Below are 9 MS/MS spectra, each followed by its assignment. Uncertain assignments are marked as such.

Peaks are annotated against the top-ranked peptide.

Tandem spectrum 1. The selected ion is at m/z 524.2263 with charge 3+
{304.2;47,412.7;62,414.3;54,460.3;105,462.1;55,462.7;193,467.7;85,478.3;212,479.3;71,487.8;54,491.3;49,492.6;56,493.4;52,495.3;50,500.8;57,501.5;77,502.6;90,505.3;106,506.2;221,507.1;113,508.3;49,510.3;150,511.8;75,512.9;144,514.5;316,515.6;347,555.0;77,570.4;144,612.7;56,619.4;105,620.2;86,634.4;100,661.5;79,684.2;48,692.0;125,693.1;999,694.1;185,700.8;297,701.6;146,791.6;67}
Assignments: -
Proposed peptide: no reliable match
Observed mass: 1569.657 Da

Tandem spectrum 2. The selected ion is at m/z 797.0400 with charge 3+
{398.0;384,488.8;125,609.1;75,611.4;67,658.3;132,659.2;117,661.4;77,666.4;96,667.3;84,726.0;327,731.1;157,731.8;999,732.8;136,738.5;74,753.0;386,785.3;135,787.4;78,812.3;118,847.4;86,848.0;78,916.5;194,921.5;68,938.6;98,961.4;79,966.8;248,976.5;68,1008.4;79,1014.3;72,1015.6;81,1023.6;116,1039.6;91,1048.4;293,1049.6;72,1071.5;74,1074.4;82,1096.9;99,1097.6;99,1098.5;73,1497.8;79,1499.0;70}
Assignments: y_7²⁺ 398.0; y_8 +S(+79.97) 961.4; y_9 +L 1074.4; y_18²⁺ 1015.6; y_19³⁺ +Y 731.8; b_19²⁺ 1071.5; y_9-H3PO4 976.5; y_9-H3PO4²⁺ 488.8; y_12-H3PO4²⁺ 661.4; y_15-H3PO4²⁺ 812.3; y_18-H3PO4²⁺ 966.8; y_19-H3PO4²⁺ 1048.4; b_7-H2O 738.5; b_10-H2O 1039.6; b_14-H3PO4 1497.8; b_15²⁺ or y_16-H3PO4²⁺ 847.4; y_19²⁺ or y_20-H3PO4²⁺ 1096.9; b_14-H3PO4 isotope 1499.0
Proposed peptide: VPYTHASTLSEELS(+79.97)PPSHQTK - fair / VPYTHASTLSEELSPPS(+79.97)HQTK - speculative / VPYTHASTLSEELSPPSHQT(+79.97)K - speculative
The peaks do not settle the modification site.
Observed mass: 2388.098 Da

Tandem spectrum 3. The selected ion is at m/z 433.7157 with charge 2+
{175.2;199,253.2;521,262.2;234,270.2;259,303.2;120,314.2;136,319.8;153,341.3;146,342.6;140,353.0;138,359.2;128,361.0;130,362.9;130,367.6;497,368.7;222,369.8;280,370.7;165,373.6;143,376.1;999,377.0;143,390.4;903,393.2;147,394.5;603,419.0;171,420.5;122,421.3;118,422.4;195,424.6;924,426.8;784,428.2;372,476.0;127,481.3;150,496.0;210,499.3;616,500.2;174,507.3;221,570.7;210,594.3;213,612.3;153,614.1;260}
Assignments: y_1 +R 175.2; y_4 +GPS(+79.97) 496.0; b_2 +RL 270.2; b_4 +TG 428.2; y_3-H3PO4 341.3; y_5-H3PO4 499.3; y_6-H3PO4 612.3; b_2-NH3 253.2; b_5-H2O 507.3; b_6-H3PO4 594.3; precursor-H2O²⁺ 424.6; y_5-H3PO4 isotope 500.2
Proposed peptide: RLTGPS(+79.97)R - fair / RLT(+79.97)GPSR - speculative
The peaks do not settle the modification site.
Observed mass: 865.417 Da

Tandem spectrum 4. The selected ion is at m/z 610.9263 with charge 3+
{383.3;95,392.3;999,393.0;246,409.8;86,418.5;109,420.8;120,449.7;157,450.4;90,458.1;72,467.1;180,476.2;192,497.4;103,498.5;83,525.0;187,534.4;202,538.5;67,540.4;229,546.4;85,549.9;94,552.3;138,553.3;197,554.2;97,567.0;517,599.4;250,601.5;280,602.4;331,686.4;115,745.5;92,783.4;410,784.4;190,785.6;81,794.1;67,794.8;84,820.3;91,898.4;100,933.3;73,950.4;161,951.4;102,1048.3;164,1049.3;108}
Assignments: -
Proposed peptide: unidentified
Observed mass: 1829.757 Da

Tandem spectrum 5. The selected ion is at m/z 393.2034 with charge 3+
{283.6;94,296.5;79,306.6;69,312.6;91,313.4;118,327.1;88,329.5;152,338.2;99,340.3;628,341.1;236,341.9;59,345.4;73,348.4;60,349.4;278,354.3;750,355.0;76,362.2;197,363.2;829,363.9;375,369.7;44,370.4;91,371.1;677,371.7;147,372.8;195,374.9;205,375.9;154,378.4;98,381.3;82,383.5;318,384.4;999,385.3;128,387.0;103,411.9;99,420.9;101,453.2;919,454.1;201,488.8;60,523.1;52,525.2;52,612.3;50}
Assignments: y_5-H3PO4 525.2; b_8-H3PO4²⁺ 348.4; b_7-H3PO4²⁺ or y_5²⁺ 312.6
Proposed peptide: VLVDAGS(+79.97)ALPR - tentative
Observed mass: 1176.588 Da

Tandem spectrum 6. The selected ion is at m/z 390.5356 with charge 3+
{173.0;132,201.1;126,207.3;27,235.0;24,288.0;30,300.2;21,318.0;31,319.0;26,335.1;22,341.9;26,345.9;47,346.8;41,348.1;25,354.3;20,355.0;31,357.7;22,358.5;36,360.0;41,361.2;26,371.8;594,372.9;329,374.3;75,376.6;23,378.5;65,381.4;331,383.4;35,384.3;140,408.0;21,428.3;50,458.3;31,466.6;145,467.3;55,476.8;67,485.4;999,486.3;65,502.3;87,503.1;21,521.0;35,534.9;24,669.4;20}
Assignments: y_4 348.1; y_7 +SHP 669.4; y_10²⁺ +NSV 485.4; y_11²⁺ +V 534.9; b_2 +TV 201.1; a_2 173.0
Proposed peptide: TVNSVSHPGSGK - speculative / KATS(+79.97)QVVAGTK - speculative / KAT(+79.97)SQVVAGTK - speculative
Observed mass: 1168.585 Da

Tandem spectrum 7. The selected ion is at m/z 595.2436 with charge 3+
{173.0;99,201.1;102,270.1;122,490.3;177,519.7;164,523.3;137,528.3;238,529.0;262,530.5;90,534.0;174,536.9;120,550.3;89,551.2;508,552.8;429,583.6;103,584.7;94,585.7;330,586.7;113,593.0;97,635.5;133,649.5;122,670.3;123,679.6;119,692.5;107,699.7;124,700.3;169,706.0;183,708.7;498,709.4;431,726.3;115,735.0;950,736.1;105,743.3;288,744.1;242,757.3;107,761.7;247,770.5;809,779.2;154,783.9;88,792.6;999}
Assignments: -
Proposed peptide: not identified
Observed mass: 1782.709 Da

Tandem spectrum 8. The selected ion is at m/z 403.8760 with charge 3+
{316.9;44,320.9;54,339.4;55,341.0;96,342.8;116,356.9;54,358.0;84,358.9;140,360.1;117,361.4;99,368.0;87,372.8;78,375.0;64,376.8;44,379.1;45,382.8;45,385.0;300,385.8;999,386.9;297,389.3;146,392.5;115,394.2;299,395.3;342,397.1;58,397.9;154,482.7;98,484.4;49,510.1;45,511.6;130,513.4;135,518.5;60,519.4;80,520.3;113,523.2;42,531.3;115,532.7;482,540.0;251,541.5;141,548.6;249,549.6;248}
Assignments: y_8²⁺ 484.4; b_9²⁺ 532.7; y_3 or b_6²⁺ 361.4
Proposed peptide: IEPVTT(+79.97)QLTK - tentative / IEPVTTQLT(+79.97)K - speculative / IEPVT(+79.97)TQLTK - speculative
The peaks do not settle the modification site.
Observed mass: 1208.606 Da

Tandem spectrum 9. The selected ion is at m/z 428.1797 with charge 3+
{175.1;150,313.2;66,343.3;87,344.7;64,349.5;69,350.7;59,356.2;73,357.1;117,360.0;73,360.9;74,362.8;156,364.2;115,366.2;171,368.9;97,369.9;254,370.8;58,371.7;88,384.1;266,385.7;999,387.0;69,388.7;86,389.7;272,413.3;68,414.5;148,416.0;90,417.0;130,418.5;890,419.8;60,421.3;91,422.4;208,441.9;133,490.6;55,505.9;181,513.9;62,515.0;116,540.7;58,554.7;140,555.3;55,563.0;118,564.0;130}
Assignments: y_1 +R 175.1; y_2 +Y(+79.97) 418.5; b_11²⁺ 554.7; y_6-H2O²⁺ 385.7; b_8-H3PO4 555.3; b_11-H3PO4²⁺ 505.9; b_10-H3PO4²⁺ or b_9²⁺ 384.1; precursor-H2O³⁺ 422.4
Proposed peptide: GAS(+79.97)AAGSALVY(+79.97)R - tentative / GASAAGS(+79.97)ALVY(+79.97)R - speculative / GAS(+79.97)AAGS(+79.97)ALVYR - speculative
The peaks do not settle the modification site.
Observed mass: 1281.517 Da

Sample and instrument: Source species: Mus musculus. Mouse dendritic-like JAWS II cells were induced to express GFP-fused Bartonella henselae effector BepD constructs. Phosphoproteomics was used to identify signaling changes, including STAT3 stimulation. Instrument = LTQ Orbitrap Elite. Fragments were measured at unit resolution, so match them within 0.5 m/z.